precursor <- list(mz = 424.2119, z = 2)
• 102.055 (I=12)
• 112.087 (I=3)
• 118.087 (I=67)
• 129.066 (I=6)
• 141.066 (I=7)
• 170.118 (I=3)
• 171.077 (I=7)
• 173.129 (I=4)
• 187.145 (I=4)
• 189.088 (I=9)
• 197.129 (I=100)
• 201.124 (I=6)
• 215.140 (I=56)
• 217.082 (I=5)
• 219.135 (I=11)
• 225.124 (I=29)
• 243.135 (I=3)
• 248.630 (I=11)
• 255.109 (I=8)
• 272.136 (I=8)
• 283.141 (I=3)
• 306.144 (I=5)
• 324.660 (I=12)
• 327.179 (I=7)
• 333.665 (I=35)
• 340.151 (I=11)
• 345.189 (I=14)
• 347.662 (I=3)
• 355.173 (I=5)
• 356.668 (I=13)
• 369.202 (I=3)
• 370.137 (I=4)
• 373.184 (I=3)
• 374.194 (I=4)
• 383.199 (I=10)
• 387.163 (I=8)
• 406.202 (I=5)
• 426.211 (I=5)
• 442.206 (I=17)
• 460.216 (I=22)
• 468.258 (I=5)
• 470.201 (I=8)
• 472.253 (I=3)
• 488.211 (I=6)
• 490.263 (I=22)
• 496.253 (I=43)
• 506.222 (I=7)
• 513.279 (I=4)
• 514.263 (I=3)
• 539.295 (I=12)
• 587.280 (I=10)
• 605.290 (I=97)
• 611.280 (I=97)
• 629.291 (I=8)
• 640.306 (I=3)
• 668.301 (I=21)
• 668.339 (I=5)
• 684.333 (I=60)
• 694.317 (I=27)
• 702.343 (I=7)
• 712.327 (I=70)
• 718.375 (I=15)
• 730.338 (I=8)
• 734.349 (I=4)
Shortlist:
1. ELDRDTV (99%)
Theoretical neutral mass: 846.4083 Da
Precursor error: +1.1 ppm
Intensity explained: 60%
Cleavages seen: 6 of 6
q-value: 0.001
Taxon: Homo sapiens
Termini: one end was not made by the enzyme
Stretches of unproven order: none
Peaks accounted for:
mz,ion
102.055,a1
112.087,Imm-R-NH3
118.087,y1
189.088,DT-CO internal
201.124,y2-H2O
215.140,a2
217.082,DT internal
219.135,y2
225.124,b2-H2O
243.135,b2
248.630,b4-H2O++
272.136,DR internal
306.144,b5-H2O++
340.151,b3-H2O
355.173,RDT-H2O internal
356.668,b6-H2O++
373.184,RDT internal
387.163,DRD internal
472.253,y4-H2O
488.211,DRDT internal
490.263,y4
496.253,b4-H2O
514.263,b4
587.280,y5-H2O
605.290,y5
611.280,b5-H2O
629.291,b5
702.343,a6
712.327,b6-H2O
718.375,y6
730.338,b6

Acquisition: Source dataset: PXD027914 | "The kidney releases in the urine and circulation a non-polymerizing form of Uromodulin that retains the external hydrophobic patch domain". Sample: Homo sapiens. Experimental condition: method: Orbitrap Fusion Lumos, trypsin digest, EThcD. Enzyme: trypsin. The spectra were recorded with HCD fragmentation.